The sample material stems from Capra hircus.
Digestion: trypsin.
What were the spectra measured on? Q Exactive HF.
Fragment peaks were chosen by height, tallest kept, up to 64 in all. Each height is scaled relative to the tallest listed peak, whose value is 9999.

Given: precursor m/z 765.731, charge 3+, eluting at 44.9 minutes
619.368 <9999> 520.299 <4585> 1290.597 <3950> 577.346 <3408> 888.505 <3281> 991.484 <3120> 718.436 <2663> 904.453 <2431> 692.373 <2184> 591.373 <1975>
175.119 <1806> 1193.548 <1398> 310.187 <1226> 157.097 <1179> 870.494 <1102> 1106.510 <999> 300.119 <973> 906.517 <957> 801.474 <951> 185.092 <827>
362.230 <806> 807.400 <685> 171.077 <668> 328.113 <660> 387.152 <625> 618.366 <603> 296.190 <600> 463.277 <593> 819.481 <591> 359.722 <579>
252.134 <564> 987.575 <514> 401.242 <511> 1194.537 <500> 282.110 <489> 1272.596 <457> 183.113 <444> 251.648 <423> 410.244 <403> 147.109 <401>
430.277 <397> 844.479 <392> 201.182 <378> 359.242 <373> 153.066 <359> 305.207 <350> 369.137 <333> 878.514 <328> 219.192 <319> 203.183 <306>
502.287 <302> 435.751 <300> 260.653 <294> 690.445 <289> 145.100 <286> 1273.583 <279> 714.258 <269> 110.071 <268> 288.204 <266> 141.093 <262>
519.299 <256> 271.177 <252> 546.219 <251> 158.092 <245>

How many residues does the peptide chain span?
20 residues.

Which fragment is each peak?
{"internal GV": 157.10, "y1-NH3": 158.09, "y1": 175.12, "internal PS": 185.09, "y2-NH3": 271.18, "internal PSD-H2O": 282.11, "y2": 288.20, "internal PSD": 300.12, "internal PDD": 328.11, "y3": 359.24, "b1": 362.23, "internal PSDS": 387.15, "y4": 430.28, "b2": 463.28, "b3-H2O": 502.29, "b3": 520.30, "internal PDDFA": 546.22, "y5": 577.35, "a4": 591.37, "b4": 619.37, "a5": 690.45, "y6": 692.37, "b5": 718.44, "b6-H2O": 801.47, "y7": 807.40, "b6": 819.48, "b7-H2O": 888.51, "y8": 904.45, "b7": 906.52, "b8-H2O": 987.58, "y9": 991.48, "y10": 1106.51, "y11": 1193.55, "y12-H2O": 1272.60, "y12-NH3": 1273.58, "y12": 1290.60}

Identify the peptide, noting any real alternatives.
(itraq8)-GTGVVTSVPSDSPDDFAALR
How sure: near certain